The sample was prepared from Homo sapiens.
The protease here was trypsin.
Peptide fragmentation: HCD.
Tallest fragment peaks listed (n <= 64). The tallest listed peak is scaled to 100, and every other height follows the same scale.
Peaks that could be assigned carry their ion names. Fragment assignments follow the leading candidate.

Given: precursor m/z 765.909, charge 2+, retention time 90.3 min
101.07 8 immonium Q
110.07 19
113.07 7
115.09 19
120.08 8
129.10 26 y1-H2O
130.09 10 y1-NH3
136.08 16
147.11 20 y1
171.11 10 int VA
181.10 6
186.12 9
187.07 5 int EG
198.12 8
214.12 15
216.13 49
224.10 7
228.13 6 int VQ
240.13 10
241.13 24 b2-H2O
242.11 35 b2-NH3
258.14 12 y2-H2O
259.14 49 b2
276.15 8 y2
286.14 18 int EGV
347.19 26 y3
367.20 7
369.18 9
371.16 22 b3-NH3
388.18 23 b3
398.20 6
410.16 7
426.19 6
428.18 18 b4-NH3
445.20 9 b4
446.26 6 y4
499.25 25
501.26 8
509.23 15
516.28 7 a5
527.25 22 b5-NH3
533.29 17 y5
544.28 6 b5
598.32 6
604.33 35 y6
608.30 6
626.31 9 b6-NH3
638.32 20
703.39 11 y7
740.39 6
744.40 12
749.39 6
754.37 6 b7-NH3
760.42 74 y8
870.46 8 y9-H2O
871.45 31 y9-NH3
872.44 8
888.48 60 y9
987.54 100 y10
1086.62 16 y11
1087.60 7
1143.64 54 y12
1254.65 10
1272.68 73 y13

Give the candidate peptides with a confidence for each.
  TR(cit)EGVVQGVASVAEK (90%)